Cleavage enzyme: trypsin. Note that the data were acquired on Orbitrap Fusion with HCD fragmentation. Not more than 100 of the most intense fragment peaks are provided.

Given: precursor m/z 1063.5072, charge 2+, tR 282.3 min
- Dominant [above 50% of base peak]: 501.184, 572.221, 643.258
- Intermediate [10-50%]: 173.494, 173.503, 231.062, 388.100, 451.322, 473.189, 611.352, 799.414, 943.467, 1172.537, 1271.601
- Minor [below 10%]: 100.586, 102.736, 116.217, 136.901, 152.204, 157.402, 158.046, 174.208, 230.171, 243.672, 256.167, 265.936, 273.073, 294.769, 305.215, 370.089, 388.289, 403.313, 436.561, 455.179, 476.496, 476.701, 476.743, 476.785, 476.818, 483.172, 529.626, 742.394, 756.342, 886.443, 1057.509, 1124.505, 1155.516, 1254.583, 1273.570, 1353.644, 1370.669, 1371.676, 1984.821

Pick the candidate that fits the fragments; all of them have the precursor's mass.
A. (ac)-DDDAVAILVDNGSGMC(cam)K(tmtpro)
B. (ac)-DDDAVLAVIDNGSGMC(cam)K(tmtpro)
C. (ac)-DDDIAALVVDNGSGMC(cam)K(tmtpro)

C, i.e. (ac)-DDDIAALVVDNGSGMC(cam)K(tmtpro). Count the b and y ions that match: 12 for A, 11 for B and 17 for C.

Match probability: 99%
Identified fragments: 158.046 = b1 | 231.062 = int DD | 256.167 = int IAA | 273.073 = b2 | 305.215 = whole tag | 370.089 = b3-H2O | 388.100 = b3 | 451.322 = y1 | 473.189 = a4 | 483.172 = b4-H2O | 501.184 = b4 | 572.221 = b5 | 611.352 = y2 | 643.258 = b6 | 742.394 = y3 | 756.342 = b7 | 799.414 = y4 | 886.443 = y5 | 943.467 = y6 | 1057.509 = y7 | 1155.516 = y8-NH3 | 1172.537 = y8 | 1254.583 = y9-NH3 | 1271.601 = y9 | 1353.644 = y10-NH3 | 1370.669 = y10 | 1371.676 = y10 iso1